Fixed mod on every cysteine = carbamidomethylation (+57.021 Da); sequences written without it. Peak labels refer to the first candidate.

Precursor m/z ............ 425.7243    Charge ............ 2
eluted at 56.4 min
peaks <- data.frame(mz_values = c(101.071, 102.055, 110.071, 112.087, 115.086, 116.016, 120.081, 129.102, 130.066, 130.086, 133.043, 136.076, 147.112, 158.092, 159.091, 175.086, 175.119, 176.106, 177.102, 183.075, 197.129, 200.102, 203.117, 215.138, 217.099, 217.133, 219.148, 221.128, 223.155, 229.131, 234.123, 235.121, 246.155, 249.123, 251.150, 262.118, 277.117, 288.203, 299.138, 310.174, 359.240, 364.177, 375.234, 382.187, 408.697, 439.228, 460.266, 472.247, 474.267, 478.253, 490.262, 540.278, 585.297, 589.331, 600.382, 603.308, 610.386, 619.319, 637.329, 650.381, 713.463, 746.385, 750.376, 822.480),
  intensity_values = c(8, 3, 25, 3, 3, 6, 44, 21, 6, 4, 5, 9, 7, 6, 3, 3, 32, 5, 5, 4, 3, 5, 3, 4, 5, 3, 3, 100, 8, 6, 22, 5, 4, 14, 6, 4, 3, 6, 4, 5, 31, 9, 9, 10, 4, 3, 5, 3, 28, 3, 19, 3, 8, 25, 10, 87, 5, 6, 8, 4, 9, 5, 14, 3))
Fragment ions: 175.119 (y1 +R) | 375.234 (y3 +TV) | 490.262 (y4 +D) | 589.331 (y5 +V) | 262.118 (b2 +NF) | 158.092 (y1-NH3) | 472.247 (y4-H2O) | 234.123 (a2) | 112.087 (Imm-R-NH3) | 120.081 (Imm-F)
ID: NFVDTVR
Confidence in the match: 98%
Alternatives: none in contention
Calculated mass: 849.4345 Da | Precursor mass error: -0.5 ppm | Species: Mus musculus | Observed mass: 849.434 Da
Probably mixed in: TFEDIAR, charge 2, m/z 426.22; its peaks: 246.155 (y2) | 249.123 (b2) | 359.240 (y3) | 474.267 (y4) | 603.308 (y5) | 750.376 (y6)

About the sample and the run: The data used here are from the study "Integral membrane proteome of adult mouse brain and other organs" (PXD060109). The sample is from Mus musculus. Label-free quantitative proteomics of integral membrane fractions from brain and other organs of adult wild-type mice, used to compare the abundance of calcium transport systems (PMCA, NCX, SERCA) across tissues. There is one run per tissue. Experimental condition: genotype: wild type; material: lung; extract: integral membrane fraction (carbonate-extracted); time: adult. Digested with trypsin.